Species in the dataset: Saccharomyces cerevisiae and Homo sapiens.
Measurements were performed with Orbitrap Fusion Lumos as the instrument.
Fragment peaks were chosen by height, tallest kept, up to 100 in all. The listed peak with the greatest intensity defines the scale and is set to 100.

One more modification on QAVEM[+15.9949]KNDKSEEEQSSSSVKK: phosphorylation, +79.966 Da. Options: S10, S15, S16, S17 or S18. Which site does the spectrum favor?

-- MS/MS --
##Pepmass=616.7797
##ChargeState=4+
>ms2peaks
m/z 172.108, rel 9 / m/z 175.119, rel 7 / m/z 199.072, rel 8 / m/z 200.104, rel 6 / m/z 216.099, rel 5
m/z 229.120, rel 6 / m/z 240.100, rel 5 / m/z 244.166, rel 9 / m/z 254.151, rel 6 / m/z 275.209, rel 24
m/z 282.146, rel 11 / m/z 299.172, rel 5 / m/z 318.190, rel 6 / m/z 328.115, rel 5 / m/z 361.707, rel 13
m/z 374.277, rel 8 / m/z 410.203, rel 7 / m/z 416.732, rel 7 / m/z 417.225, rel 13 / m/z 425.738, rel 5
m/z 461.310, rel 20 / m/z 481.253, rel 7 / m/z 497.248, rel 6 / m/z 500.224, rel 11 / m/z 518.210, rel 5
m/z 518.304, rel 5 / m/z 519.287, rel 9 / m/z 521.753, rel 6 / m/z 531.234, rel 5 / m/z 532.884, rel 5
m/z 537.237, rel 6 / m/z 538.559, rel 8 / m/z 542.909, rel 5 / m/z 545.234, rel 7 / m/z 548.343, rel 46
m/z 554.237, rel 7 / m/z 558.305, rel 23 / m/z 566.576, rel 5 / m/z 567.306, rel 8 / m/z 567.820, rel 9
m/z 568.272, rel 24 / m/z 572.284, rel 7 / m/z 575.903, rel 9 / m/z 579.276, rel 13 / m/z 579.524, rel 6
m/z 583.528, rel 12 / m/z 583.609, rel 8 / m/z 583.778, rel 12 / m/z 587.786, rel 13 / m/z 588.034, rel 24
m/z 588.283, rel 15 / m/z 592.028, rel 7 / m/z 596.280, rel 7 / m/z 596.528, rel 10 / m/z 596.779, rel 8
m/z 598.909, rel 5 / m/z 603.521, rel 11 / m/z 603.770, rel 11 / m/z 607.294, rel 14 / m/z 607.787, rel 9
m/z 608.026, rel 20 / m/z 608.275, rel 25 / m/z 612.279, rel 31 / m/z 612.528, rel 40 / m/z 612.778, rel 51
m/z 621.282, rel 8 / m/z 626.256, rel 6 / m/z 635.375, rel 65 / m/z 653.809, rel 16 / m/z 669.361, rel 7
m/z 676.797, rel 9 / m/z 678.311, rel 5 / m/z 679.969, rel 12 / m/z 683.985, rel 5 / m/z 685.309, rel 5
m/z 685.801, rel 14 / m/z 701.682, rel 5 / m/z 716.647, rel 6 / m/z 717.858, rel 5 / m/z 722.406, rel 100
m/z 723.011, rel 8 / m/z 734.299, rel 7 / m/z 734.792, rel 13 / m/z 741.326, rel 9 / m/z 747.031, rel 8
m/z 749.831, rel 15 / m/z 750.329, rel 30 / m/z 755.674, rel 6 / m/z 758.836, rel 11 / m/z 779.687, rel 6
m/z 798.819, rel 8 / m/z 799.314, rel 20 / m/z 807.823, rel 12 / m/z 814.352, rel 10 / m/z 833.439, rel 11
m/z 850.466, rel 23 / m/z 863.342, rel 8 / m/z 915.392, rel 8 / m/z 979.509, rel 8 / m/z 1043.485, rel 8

The peptide is QAVEM[+15.9949]KNDKS[+79.9663]EEEQSSSSVKK, with the modification on S10. The signal assigned to y7^2 at 361.707, y7 at 722.406 and y8 at 850.466 is compatible with S10 and not with S15. A fit to y6 at 635.375, y7 at 722.406 and y8 at 850.466 is obtained with S10 and not with S16. A fit to y5 at 548.343, y6 at 635.375 and y7 at 722.406 is obtained with S10 and not with S17.

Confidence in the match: 99%
Marked peaks:
- y7, 722.41
- y6, 635.38
- prec-NH3^4+i, 612.78
- y5, 548.34
- prec-NH3^4, 612.53
- prec-H2O^4, 612.28
- y2, 275.21
- y8, 850.47
- b13-NH3^2, 799.31
- y4, 461.31
- y12-H3PO4^2, 653.81
- y7^2, 361.71
- y8-NH3^2, 417.23
- b12-NH3^2, 734.79
- b13^2, 807.82
- y8-NH3, 833.44
- b3-NH3, 282.15
- b13-H3PO4^2, 758.84
- a2, 172.11
- b14-NH3^2, 863.34
- b9-NH3, 1043.49
- y3, 374.28
- b13-H2O^2, 798.82
- y9, 979.51
- y8-H2O^2, 416.73
- y9-H2O^2, 481.25
- b4-H2O, 410.20
- b12-H2O^2, 734.30
- b2, 200.10
- y6^2, 318.19
- y19^3, 755.67
- int. VE, 229.12
- b9-H2O^2, 521.75
- b3, 299.17
- y13-H3PO4^2, 717.86
- y8^2, 425.74
- int. QS, 216.10